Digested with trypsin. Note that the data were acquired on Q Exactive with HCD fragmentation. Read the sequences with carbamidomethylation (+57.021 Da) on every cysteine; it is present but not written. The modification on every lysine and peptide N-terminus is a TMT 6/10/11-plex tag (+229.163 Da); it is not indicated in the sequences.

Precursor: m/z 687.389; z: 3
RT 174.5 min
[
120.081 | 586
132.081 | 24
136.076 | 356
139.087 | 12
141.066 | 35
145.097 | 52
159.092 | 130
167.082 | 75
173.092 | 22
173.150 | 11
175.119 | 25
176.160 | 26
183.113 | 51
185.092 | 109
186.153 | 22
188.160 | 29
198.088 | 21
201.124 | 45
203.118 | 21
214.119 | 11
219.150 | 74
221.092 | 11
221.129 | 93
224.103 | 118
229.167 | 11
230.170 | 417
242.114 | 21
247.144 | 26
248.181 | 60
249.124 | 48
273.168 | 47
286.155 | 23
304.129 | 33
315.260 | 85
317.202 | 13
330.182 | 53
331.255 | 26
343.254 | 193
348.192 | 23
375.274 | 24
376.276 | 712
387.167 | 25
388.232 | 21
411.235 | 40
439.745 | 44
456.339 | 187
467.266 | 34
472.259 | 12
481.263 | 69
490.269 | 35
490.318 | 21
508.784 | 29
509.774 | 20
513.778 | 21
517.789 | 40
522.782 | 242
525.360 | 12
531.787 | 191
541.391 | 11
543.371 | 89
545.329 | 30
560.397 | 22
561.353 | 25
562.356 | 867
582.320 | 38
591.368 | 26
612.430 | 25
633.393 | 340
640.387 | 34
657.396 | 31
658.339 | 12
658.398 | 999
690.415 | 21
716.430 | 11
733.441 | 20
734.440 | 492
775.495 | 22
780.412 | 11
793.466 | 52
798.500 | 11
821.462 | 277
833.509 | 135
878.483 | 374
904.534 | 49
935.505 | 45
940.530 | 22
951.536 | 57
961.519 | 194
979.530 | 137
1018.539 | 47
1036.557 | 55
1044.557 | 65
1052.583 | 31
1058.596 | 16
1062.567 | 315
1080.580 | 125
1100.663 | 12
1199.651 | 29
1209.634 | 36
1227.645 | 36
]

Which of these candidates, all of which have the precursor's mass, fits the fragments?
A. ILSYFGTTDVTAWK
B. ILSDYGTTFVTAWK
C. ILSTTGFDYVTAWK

B, peptide ILSDYGTTFVTAWK.

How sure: high
Peak labels: 120.081 Imm-F | 136.076 Imm-Y | 145.097 int(TA-28) | 159.092 Imm-W | 173.092 int(TA) | 183.113 int(LS-18) | 201.124 int(LS) | 219.150 int(FV-28) | 221.092 int(YG) | 221.129 int(TF-28) | 230.170 whole tag | 247.144 int(FV) | 249.124 int(TF) | 273.168 y2-17^2 | 315.260 a1 | 317.202 y3^2 | 330.182 int(TFV-18) | 343.254 b1 | 348.192 int(TFV) | 376.276 y1 | 456.339 b2 | 525.360 b3-18 | 543.371 b3 | 545.329 y2-17 | 562.356 y2 | 633.393 y3 | 640.387 b4-18 | 658.398 b4 | 716.430 y4-18 | 734.440 y4 | 793.466 a5 | 821.462 b5 | 833.509 y5 | 878.483 b6 | 951.536 a7 | 961.519 b7-18 | 979.530 b7 | 1052.583 a8 | 1062.567 b8-18 | 1080.580 b8 | 1199.651 a9 | 1209.634 b9-18 | 1227.645 b9